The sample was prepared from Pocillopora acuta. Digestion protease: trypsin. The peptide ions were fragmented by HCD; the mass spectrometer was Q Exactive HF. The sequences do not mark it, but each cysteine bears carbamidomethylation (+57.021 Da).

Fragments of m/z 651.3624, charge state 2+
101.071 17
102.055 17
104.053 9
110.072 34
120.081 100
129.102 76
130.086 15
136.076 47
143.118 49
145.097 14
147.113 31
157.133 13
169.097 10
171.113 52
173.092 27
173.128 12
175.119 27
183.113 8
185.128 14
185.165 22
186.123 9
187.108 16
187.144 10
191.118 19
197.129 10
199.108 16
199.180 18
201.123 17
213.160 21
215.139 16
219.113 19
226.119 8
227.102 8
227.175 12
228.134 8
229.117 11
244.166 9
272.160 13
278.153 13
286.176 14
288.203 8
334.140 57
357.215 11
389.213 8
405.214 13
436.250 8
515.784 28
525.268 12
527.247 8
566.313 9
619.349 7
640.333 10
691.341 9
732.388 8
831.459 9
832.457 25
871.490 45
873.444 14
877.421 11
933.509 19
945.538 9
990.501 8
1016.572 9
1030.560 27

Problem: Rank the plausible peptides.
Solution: GITPTNVDLIMK
ID confidence: 99%

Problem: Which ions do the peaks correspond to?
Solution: 104.053 -> imm(M), 129.102 -> y1-H2O, 130.086 -> y1-NH3, 143.118 -> a2, 147.113 -> y1, 171.113 -> b2, 244.166 -> a3, 272.160 -> b3, 278.153 -> y2, 515.784 -> y9 2+, 527.247 -> int. PTNVD, 566.313 -> y10 2+, 619.349 -> y5, 640.333 -> int. PTNVDL, 832.457 -> y7, 933.509 -> y8, 1030.560 -> y9
Another precursor seems to contribute: TAIAIDTIINQK (2+), giving 173.092 -> b2, 286.176 -> b3, 357.215 -> b4, 389.213 -> y3, 831.459 -> y7